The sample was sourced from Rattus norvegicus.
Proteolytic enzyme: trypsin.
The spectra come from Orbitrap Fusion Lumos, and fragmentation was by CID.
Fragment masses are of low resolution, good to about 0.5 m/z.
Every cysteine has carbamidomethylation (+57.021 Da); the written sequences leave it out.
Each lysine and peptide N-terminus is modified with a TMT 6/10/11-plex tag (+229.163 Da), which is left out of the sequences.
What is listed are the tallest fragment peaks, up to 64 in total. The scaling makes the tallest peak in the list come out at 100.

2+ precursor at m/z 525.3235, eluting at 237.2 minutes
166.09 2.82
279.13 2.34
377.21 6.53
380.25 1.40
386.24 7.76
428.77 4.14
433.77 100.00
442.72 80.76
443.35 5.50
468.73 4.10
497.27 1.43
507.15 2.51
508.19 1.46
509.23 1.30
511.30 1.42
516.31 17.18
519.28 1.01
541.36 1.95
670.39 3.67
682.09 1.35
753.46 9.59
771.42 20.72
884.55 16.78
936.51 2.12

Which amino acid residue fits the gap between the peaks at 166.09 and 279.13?
For a gap of 113.04, the match is leucine or isoleucine (L/I), with residue mass 113.08.

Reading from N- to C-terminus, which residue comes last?
That is phenylalanine (F).

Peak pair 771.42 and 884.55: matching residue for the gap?
A residue mass of 113.08, that of leucine or isoleucine (L/I), matches the observed gap of 113.13.

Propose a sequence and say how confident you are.
- VIVETLF 0.99

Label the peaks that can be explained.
{"771.42": "b(5)+", "516.31": "p-H2O++", "884.55": "b(6)+", "753.46": "b(5)-H2O+", "670.39": "b(4)+", "166.09": "y(1)+", "279.13": "y(2)+", "541.36": "b(3)+", "380.25": "y(3)+"}

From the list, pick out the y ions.
y1, y2 and y3.

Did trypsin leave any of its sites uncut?
No missed cleavages.

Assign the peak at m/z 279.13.
The ion y(2)+ gives the peak at m/z 279.13; it corresponds to the last 2 residues (LF), charge 1+.